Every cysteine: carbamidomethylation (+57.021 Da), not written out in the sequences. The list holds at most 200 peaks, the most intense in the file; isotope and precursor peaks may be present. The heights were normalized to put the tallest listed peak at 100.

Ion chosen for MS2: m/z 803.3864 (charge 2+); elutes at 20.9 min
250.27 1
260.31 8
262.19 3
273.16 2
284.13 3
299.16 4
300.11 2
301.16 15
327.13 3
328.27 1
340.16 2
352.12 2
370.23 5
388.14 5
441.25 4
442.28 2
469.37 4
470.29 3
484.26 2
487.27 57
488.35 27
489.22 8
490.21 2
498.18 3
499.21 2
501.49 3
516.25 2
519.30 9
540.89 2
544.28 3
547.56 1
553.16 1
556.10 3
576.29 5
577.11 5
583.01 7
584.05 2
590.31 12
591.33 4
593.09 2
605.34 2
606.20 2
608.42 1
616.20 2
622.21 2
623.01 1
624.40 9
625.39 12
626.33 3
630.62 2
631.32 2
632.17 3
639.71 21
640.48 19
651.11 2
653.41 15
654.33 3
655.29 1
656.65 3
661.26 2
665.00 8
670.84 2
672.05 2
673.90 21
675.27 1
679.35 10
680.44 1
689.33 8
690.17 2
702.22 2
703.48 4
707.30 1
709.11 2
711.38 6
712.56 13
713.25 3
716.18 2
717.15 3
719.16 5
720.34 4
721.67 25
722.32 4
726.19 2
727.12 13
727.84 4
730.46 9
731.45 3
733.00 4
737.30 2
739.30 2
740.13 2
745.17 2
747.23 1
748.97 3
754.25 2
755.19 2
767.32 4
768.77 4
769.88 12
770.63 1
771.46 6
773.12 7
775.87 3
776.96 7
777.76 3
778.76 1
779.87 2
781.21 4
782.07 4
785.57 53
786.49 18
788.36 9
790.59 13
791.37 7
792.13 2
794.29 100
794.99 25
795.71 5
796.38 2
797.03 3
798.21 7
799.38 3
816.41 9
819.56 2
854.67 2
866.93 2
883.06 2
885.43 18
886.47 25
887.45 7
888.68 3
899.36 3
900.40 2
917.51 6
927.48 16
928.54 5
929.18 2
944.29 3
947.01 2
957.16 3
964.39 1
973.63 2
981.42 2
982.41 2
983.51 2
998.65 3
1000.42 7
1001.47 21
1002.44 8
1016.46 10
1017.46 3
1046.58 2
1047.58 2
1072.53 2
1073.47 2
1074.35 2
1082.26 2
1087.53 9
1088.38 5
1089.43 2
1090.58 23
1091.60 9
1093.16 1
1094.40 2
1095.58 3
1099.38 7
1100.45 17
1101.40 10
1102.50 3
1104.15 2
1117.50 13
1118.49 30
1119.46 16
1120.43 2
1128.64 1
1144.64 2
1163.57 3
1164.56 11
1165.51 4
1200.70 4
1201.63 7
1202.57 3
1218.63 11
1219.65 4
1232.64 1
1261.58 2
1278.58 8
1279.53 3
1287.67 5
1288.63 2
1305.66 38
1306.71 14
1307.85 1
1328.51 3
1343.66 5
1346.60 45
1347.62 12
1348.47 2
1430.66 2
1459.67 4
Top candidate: YHSQYHTVAGSDIK
Probability correct: 99%
Other possibilities: none close
PTMs: none | Theoretical neutral mass: 1604.7583 Da | Share of listed intensity explained: 37% | Backbone bonds with an ion: 10 of 13 | Protein: Phosphatidylinositol 4-kinase alpha (Pi4ka, E9Q3L2) | Protein positions: 527-540 | Species: Mus musculus | Measured neutral mass: 1604.758 Da
Identified fragments: y2 260.31, b2 301.16, b3-18 370.23, b3 388.14, b4-18 498.18, y5 519.30, y6 590.31, y6 M+1 591.33, y12^2 653.41, b5-18 661.26, b12^2 673.90, b5 679.35, b5 M+1 680.44, y7 689.33, y7 M+1 690.17, b13^2 730.46, a6 788.36, y8 790.59, parent-18^2 794.29, b6 816.41, b7-18 899.36, b7 917.51, y9 927.48, y9 M+1 928.54, b8 1016.46, b8 M+1 1017.46, b9 1087.53, b9 M+1 1088.38, y10 1090.58, y10 M+1 1091.60, y11-18 1200.70, y11-17 1201.63, y11-17 M+1 1202.57, y11 1218.63, y11 M+1 1219.65, y12-18 1287.67, y12 1305.66, y12 M+1 1306.71, b12-18 1328.51, b12 1346.60, b12 M+1 1347.62, b13 1459.67

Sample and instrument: Biological source: Mus musculus. Conditions of this sample: strain: C57BL/6; material: brain cortex. Protein cleavage by trypsin. Acquisition: CID on Orbitrap Fusion Lumos. Fragment tolerance: 0.5 m/z.